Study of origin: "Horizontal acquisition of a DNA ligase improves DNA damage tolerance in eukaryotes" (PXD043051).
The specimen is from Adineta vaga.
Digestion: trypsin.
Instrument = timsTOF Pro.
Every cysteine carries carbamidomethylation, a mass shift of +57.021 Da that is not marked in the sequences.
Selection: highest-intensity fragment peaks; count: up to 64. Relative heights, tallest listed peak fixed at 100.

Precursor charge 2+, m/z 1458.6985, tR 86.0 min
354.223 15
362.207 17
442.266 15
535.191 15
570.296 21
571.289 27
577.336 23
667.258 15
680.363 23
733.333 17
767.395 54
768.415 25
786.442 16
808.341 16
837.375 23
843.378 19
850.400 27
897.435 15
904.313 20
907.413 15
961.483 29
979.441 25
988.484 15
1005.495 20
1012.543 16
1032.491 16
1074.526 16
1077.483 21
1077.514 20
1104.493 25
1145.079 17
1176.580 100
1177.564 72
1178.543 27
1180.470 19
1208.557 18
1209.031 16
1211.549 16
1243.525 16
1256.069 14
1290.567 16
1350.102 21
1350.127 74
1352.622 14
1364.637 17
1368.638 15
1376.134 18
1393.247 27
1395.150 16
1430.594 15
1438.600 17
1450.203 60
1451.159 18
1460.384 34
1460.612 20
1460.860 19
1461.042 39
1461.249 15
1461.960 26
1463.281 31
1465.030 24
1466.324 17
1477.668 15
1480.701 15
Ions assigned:
  680.363 y(6)+
  767.395 y(7)+
  1005.495 y(9)+
  1077.514 b(10)+
  1176.580 b(11)+
  1350.127 b(25)++
  988.484 y(9)-NH3+
Likeliest peptide: GILGYTDEEVVSTDFIGDTHSSIFDAK (90%)
Mods: none; Formula: C129H194N30O47; Precursor error: +3.8 ppm; Matched intensity: 20%; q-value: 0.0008; Observed mass: 2915.382 Da; Stretches of unproven order: G1-V10, S12-D18, T19-H20, S22-D25, A26-K27